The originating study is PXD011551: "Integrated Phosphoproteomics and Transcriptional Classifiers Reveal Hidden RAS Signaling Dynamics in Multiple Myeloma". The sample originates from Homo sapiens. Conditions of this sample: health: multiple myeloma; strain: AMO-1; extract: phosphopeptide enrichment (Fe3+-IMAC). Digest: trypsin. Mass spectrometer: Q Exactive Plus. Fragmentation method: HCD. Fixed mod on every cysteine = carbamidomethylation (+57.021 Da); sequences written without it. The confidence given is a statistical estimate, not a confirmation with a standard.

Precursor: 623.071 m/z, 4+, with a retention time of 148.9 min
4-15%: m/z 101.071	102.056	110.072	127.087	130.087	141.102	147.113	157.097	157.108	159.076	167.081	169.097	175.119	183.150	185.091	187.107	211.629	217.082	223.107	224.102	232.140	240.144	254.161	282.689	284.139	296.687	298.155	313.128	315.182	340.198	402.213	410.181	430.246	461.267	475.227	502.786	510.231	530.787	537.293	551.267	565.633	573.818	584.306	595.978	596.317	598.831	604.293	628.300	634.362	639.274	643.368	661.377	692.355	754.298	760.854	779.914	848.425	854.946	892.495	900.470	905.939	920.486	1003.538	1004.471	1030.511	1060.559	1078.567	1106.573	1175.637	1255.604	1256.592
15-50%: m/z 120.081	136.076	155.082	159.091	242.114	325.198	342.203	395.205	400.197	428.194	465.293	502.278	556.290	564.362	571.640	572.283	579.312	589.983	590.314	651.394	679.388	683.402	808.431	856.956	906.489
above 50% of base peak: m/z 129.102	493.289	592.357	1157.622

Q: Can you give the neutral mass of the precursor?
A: It comes to 2488.255 Da, via (m/z − 1.00728) × 4.

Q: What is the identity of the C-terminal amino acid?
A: Lysine, K.

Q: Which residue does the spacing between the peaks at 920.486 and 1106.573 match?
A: Gap: 186.087 | Match: tryptophan (W) | Residue mass: 186.079

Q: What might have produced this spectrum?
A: RPAPAVSPGSWKPGPPGS(+79.97)PRPWK
Certainty: 99%
Next best: n/a

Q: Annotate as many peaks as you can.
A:
y1	147.113
y3	430.246
y5	683.402
y5^2+	342.203
y6^3+	284.139
y8	1004.471
y9^2+	551.267
y11	1255.604
y11^2+	628.300
y12^2+	692.355
y16^2+	905.939
y16^3+	604.293
b2	254.161
b3	325.198
b4^2+	211.629
b5	493.289
b6	592.357
b6^2+	296.687
b7	679.388
b7^2+	340.198
b10	920.486
b11	1106.573
b20^2+	1030.511
y1-H2O	129.102
y1-NH3	130.087
y2-H2O	315.182
y8-H3PO4	906.489
y9-H3PO4	1003.538
y9-H3PO4^2+	502.278
y10-H3PO4	1060.559
y10-H3PO4^2+	530.787
y11-H3PO4	1157.622
y11-H3PO4^2+	579.312
y12-H3PO4^2+	643.368
y14-H3PO4^2+	779.914
y15-H3PO4^2+	808.431
y16-H3PO4^2+	856.956
y17-H3PO4^2+	900.470
b7-H2O	661.377
b18-H3PO4^2+	854.946
a5	465.293
a6	564.362
a7	651.394
a10	892.495
int PG-CO	127.087
int PA-CO	141.102
int PG	155.082
int SP-CO	157.097
int SP-H2O	167.081
int PA	169.097
int SP	185.091
int VS	187.107
int SPG-H2O	224.102
int SPG	242.114
int SWK	402.213
int PGSW	428.194
int PRPW	537.293
int PGSWK	556.290
immonium W	159.091

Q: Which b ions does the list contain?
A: b2, b3, b4, b5, b6, b7, b10, b11 and b20.

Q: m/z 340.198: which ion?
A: The ion b7^2+ accounts for m/z 340.198: the first 7 residues (RPAPAVS), charge 2+.